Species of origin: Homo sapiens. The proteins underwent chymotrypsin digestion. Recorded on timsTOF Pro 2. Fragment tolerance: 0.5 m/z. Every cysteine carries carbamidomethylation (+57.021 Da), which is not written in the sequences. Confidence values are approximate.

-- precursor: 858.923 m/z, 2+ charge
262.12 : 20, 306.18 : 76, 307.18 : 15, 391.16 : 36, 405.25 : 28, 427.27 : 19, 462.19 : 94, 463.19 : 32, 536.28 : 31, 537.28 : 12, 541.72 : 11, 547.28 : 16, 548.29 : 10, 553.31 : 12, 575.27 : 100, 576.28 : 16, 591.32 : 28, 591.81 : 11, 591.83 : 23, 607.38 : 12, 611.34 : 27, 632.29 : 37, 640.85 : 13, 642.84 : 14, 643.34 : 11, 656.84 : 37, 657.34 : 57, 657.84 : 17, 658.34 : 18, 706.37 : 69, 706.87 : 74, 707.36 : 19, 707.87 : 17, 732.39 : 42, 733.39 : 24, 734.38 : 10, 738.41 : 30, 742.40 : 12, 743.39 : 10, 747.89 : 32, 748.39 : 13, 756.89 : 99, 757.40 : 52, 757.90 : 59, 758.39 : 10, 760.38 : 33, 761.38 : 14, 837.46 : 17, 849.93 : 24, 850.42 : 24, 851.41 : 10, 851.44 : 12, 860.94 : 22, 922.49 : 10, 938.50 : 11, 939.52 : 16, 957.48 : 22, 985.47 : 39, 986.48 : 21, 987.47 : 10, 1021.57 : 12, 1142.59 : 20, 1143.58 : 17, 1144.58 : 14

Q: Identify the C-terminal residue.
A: Tryptophan, i.e. W.

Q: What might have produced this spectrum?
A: TCEAIGKPQPVMVTW 99%

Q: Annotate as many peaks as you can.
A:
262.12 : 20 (b2), 306.18 : 76 (y2), 307.18 : 15 (none), 391.16 : 36 (b3), 405.25 : 28 (y3), 427.27 : 19 (none), 462.19 : 94 (b4), 463.19 : 32 (b4 isotope), 536.28 : 31 (y4), 537.28 : 12 (y4 isotope), 541.72 : 11 (none), 547.28 : 16 (a5), 548.29 : 10 (none), 553.31 : 12 (none), 575.27 : 100 (b5), 576.28 : 16 (b5 isotope), 591.32 : 28 (none), 591.81 : 11 (none), 591.83 : 23 (none), 607.38 : 12 (none), 611.34 : 27 (none), 632.29 : 37 (b6), 640.85 : 13 (none), 642.84 : 14 (none), 643.34 : 11 (none), 656.84 : 37 (b12++), 657.34 : 57 (none), 657.84 : 17 (none), 658.34 : 18 (none), 706.37 : 69 (b13++), 706.87 : 74 (none), 707.36 : 19 (none), 707.87 : 17 (none), 732.39 : 42 (y6), 733.39 : 24 (y6 isotope), 734.38 : 10 (none), 738.41 : 30 (none), 742.40 : 12 (b7-H2O), 743.39 : 10 (none), 747.89 : 32 (none), 748.39 : 13 (none), 756.89 : 99 (b14++), 757.40 : 52 (none), 757.90 : 59 (none), 758.39 : 10 (none), 760.38 : 33 (b7), 761.38 : 14 (b7 isotope), 837.46 : 17 (none), 849.93 : 24 (p-H2O++), 850.42 : 24 (none), 851.41 : 10 (none), 851.44 : 12 (none), 860.94 : 22 (none), 922.49 : 10 (none), 938.50 : 11 (none), 939.52 : 16 (y8-H2O), 957.48 : 22 (y8), 985.47 : 39 (b9), 986.48 : 21 (b9 isotope), 987.47 : 10 (none), 1021.57 : 12 (none), 1142.59 : 20 (y10), 1143.58 : 17 (y10 isotope), 1144.58 : 14 (none)

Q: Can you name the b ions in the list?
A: b2, b3, b4, b5, b6, b7, b9, b12, b13 and b14.

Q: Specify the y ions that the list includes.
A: y2, y3, y4, y6, y8 and y10.